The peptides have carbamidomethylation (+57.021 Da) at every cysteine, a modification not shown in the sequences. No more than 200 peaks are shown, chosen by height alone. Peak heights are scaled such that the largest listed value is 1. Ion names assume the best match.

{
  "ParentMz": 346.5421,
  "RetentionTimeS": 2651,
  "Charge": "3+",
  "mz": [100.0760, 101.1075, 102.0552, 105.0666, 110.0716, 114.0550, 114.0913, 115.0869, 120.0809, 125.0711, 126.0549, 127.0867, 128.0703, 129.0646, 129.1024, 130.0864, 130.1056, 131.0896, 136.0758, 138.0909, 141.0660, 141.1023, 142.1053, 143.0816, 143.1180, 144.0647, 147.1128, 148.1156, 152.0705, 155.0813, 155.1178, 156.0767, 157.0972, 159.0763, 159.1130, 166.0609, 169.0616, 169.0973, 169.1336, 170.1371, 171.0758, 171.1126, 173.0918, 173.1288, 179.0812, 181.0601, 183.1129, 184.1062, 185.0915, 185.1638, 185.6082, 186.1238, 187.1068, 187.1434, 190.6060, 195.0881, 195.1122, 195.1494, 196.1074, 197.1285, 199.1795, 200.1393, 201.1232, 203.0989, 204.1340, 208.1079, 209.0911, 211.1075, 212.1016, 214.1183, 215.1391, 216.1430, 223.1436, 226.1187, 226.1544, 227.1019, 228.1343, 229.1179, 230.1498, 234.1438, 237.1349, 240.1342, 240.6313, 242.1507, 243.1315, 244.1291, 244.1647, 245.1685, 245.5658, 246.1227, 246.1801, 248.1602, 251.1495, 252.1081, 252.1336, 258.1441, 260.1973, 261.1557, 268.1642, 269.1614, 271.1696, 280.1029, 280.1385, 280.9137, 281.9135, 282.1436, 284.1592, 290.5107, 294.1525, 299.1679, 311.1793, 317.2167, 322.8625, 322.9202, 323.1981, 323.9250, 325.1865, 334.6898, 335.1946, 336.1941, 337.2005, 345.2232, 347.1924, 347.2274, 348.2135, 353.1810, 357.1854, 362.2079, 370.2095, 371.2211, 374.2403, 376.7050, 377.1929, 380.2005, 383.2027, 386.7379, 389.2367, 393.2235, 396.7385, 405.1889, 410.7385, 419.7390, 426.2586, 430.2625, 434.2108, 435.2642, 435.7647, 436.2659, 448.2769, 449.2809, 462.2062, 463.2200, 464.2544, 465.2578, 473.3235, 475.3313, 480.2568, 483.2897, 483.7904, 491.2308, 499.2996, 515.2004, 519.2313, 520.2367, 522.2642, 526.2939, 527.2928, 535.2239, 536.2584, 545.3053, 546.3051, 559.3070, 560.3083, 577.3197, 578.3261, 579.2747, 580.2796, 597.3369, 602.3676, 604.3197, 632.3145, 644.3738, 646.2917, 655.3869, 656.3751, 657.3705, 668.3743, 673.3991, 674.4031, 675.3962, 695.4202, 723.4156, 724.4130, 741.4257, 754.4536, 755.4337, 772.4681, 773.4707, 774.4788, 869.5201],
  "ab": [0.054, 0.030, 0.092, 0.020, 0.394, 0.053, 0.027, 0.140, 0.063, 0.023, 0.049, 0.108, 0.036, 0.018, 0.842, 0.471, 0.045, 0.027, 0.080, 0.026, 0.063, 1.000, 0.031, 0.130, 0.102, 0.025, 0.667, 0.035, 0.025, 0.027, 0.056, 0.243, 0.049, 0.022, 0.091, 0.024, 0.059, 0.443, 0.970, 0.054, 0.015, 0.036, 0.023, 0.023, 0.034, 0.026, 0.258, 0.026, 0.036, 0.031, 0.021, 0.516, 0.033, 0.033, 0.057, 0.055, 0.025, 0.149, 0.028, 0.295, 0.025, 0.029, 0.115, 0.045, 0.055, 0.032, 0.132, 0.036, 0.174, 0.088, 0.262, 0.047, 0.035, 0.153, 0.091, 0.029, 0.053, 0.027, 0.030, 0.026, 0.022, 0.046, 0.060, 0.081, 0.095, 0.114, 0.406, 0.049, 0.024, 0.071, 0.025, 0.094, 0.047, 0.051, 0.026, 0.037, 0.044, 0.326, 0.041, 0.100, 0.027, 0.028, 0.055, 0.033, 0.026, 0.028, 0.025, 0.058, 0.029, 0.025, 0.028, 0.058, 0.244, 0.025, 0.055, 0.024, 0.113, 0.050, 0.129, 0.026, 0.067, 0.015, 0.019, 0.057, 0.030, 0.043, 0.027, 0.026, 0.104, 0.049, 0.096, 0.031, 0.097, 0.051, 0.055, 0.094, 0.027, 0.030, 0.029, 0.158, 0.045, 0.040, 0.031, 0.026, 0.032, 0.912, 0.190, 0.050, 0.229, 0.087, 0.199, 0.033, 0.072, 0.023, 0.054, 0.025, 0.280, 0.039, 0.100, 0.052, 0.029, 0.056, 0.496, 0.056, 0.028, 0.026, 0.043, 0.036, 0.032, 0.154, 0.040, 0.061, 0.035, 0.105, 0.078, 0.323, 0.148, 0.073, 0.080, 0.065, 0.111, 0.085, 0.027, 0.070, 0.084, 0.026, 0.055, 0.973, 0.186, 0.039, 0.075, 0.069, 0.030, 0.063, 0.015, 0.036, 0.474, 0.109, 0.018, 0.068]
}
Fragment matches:
a2: 141.1023
y6: 673.3991
y8^2+: 435.2642
y1-H2O: 129.1024
y1: 147.1128
y7: 772.4681
y1-NH3: 130.0864
b2: 169.0973
y9^3+: 322.8625
y8^2+ isotope: 435.7647
y6 isotope: 674.4031
y7 isotope: 773.4707
y9^2+: 483.7904
y7^2+: 386.7379
E immonium: 102.0552
y3^2+: 159.1130
y6-NH3: 656.3751
y5: 602.3676
y6-H2O: 655.3869
y8: 869.5201
y6^2+: 337.2005
y3: 317.2167
y8^3+: 290.5107
y9^3+ isotope: 323.1981
y4: 473.3235
y8^2+ 2nd isotope: 436.2659
y1-H2O isotope: 130.1056
y2: 260.1973
internal-PVA: 268.1642
y1 isotope: 148.1156
a2 isotope: 142.1053
y8-H2O^2+: 426.2586
K immonium: 101.1075
internal-AER: 357.1854
y1-NH3 isotope: 131.0896
y7 2nd isotope: 774.4788
y7-H2O: 754.4536
Shortlist:
- APPVAERGLK	99%
Elemental formula: C46H80N14O13
Theoretical neutral mass: 1036.6029 Da
Matched intensity: 38%

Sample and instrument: Sample source (organism): Homo sapiens. Protease for the digest: trypsin. The experiment used HCD for fragmentation.